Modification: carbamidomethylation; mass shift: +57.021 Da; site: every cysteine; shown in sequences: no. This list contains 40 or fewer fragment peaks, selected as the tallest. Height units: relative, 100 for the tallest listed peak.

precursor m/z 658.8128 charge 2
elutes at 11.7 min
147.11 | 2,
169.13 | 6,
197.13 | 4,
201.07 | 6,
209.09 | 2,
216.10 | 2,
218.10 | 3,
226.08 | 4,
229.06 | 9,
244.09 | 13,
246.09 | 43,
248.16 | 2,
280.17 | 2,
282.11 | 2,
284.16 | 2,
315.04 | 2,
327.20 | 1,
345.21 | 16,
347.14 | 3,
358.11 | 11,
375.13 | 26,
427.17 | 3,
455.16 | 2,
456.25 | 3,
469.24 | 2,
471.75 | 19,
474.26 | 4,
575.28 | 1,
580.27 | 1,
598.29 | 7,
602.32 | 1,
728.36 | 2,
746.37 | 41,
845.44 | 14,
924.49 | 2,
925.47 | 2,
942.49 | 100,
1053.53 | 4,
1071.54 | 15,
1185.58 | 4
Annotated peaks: 147.11 (y1 +K), 248.16 (y2 +T), 345.21 (y3 +P), 474.26 (y4 +E), 602.32 (y5 +Q), 746.37 (y7 +SG), 845.44 (y8 +V), 942.49 (y9 +P), 471.75 (y9++), 1071.54 (y10 +E), 1185.58 (y11 +N), 246.09 (b2 +MN), 375.13 (b3 +E), 327.20 (y3-H2O), 456.25 (y4-H2O), 728.36 (y7-H2O), 924.49 (y9-H2O), 925.47 (y9-NH3), 1053.53 (y10-H2O), 229.06 (b2-NH3), 358.11 (b3-NH3), 455.16 (b4-NH3), 218.10 (a2), 347.14 (a3), 169.13 (PV-CO internal), 197.13 (PV internal), 216.10 (NE-CO internal), 226.08 (NE-H2O internal), 244.09 (NE internal), 284.16 (PVS internal), 469.24 (PVSGQ internal), 598.29 (PVSGQE internal)
Peptide: MNEPVSGQEPTK
Probability: 99%
Modifications: none; Elemental formula: C54H89N15O21S; Calculated monoisotopic mass: 1315.6078 Da; Share of listed intensity explained: 95%; Backbone bonds with an ion: 10 of 11; Protein: Homeobox protein Hox-D10 (HOXD10, P28358); Organism: Homo sapiens; Neutral mass: 1315.611 Da

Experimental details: Sample source (organism): Homo sapiens. The digestion used trypsin. Precursor fragmentation: HCD.